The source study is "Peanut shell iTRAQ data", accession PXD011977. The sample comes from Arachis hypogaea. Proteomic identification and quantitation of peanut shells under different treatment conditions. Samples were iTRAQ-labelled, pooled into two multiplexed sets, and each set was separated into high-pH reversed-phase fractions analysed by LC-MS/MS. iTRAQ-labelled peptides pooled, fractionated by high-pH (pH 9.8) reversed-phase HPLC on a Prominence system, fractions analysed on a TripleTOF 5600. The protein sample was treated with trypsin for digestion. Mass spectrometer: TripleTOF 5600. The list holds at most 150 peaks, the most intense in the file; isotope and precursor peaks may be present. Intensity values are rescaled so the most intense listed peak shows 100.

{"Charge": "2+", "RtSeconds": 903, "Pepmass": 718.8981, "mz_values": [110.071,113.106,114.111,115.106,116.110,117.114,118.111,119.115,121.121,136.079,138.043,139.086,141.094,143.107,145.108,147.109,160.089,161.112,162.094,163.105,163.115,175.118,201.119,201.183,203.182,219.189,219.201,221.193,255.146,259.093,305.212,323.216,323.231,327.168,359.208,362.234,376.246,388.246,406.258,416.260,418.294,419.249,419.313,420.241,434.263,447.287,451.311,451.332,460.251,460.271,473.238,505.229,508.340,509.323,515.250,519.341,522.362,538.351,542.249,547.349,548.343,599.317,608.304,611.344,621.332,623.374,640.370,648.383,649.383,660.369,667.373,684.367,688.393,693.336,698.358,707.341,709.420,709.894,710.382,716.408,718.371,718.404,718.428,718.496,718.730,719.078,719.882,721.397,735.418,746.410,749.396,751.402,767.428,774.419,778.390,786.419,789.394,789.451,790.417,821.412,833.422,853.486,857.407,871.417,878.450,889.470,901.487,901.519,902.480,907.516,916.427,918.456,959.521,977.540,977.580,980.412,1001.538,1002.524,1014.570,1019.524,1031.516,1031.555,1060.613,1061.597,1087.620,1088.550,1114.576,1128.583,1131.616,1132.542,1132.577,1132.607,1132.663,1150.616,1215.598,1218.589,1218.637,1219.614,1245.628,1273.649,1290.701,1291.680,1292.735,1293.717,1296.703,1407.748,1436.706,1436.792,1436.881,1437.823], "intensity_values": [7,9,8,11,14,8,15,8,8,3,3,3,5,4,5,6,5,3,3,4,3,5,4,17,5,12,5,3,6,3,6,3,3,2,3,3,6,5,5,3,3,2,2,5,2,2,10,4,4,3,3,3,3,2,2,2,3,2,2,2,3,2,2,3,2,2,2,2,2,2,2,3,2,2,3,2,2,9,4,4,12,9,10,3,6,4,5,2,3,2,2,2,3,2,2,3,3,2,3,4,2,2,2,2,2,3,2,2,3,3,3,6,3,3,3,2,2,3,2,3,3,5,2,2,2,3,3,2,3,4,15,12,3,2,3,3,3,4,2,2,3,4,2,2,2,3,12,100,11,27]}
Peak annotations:
- 175.118: y1
- 359.208: y3
- 460.251: y4
- 789.394: y7
- 918.456: y8
- 1031.555: y9
- 406.258: b1
- 519.341: b2
- 648.383: b3
- 735.418: b4
- 977.540: b6
- 255.146: y2-NH3
- 684.367: y6-H2O
- 959.521: b6-H2O
- 709.894: prec-H2O²⁺
- 710.382: prec-NH3²⁺
- 1436.792: prec
- 305.212: whole tag
- 113.106: tag reporter
- 114.111: tag reporter
- 115.106: tag reporter
- 116.110: tag reporter
- 117.114: tag reporter
- 118.111: tag reporter
- 119.115: tag reporter
- 121.121: tag reporter
Interpretation: [+304.2054]-TLESLETSPR [probable, 90%]
Formula: C54[13C]7H105N16[15N]O22 | Mass error: -0.6 ppm | Share of listed intensity explained: 35% | Backbone bonds with an ion: 7 of 9 | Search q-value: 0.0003 | Source protein: Peptidyl-prolyl cis-trans isomerase (Ahy_A09g045088, A0A445BLI6) | Neutral mass: 1435.782 Da | Order not shown by the fragments: L5-E6, S8-P9